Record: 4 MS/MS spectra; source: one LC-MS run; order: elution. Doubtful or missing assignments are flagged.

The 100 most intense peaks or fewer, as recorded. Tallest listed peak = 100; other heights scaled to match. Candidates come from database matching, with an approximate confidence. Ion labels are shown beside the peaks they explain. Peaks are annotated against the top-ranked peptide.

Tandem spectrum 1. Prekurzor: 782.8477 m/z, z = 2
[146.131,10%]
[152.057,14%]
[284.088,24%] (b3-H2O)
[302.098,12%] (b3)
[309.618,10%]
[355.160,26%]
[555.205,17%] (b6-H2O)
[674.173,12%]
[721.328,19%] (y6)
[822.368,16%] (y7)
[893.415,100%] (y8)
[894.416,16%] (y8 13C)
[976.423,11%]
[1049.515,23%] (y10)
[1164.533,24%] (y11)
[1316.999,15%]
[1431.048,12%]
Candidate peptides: {"EGDVDGVATSEC(cam)AVR": "tentative"}

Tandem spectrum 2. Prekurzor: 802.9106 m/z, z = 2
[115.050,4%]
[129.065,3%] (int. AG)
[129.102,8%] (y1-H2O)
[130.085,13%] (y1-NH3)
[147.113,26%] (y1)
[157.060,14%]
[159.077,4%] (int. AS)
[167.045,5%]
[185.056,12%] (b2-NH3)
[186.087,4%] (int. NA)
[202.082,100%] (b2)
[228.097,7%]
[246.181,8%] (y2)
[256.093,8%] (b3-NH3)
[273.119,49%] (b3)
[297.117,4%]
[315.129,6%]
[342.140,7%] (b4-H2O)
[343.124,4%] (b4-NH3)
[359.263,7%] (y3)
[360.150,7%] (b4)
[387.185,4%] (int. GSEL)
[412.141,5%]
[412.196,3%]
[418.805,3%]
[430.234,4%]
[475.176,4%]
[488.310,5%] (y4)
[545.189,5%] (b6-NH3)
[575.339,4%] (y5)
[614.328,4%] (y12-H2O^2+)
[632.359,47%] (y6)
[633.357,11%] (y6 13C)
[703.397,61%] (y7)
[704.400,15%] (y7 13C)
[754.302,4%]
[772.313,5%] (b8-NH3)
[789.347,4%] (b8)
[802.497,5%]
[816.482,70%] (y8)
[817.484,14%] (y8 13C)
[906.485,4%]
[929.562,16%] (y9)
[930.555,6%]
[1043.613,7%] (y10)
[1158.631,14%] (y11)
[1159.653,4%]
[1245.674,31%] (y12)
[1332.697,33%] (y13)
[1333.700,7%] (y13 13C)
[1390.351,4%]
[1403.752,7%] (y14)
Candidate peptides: {"SNASSDNLLAGSELVK": "leaning"}

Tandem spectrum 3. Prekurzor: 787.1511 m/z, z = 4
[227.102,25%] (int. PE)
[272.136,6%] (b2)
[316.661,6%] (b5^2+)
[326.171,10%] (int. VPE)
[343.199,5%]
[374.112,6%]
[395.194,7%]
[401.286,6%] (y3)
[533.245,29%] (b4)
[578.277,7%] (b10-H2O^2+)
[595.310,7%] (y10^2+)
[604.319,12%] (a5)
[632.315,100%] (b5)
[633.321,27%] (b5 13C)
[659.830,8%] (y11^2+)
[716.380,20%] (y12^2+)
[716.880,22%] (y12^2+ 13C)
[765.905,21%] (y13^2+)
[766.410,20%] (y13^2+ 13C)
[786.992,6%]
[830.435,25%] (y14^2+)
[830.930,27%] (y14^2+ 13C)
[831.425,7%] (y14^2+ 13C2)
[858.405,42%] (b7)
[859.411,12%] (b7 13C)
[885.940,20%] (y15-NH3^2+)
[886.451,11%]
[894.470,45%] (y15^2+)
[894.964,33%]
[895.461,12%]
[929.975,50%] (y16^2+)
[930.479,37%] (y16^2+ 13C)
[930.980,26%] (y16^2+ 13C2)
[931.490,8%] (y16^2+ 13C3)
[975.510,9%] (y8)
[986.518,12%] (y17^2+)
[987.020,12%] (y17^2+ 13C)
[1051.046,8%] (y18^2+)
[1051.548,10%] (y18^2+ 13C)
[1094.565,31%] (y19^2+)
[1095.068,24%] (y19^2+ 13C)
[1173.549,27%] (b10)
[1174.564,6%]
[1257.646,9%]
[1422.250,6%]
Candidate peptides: {"RDNFVPEVSELAQEVIEVDSDTRDLLR at M+1": "confident"}

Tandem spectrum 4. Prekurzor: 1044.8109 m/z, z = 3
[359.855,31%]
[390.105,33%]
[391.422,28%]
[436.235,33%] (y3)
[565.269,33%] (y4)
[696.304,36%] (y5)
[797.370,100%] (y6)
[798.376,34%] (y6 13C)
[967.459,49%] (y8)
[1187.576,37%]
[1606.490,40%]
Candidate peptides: {"MDLIDLEDETIDAEVM(ox)DSLAVTMENFR at M+1": "tentative", "M(ox)DLIDLEDETIDAEVMDSLAVTMENFR at M+1": "doubtful"}

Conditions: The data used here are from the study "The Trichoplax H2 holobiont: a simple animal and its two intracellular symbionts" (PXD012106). This sample is of Trichoplax sp. H2 origin. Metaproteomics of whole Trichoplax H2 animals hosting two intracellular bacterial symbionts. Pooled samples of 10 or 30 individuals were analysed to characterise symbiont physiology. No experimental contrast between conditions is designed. Experimental condition: material: whole animals. Protease: trypsin. Instrument = Q Exactive; fragmentation = HCD.